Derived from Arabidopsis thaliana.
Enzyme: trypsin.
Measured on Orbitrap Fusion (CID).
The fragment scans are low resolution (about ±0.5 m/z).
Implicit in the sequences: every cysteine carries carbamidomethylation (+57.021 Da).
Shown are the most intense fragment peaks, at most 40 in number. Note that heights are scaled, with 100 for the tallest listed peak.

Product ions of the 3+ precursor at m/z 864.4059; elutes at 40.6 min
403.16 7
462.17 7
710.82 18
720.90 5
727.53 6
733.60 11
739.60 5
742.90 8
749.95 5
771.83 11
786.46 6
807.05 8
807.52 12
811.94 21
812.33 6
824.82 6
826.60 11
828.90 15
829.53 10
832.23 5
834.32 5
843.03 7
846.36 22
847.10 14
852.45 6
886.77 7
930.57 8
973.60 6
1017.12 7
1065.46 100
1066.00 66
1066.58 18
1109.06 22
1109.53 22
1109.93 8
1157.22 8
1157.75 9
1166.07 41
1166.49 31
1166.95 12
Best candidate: IFNSPSSSDSEDSSTRAPPPPYPR, probability 90%
Intensity explained: 36%
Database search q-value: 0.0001
Matched peaks: 1065.46: y20 2+; 1166.07: y22 2+; 1109.06: y21 2+; 710.82: y20 3+; 828.90: y15 2+; 1157.22: y22-H2O 2+; 462.17: b4; 1017.12: y19 2+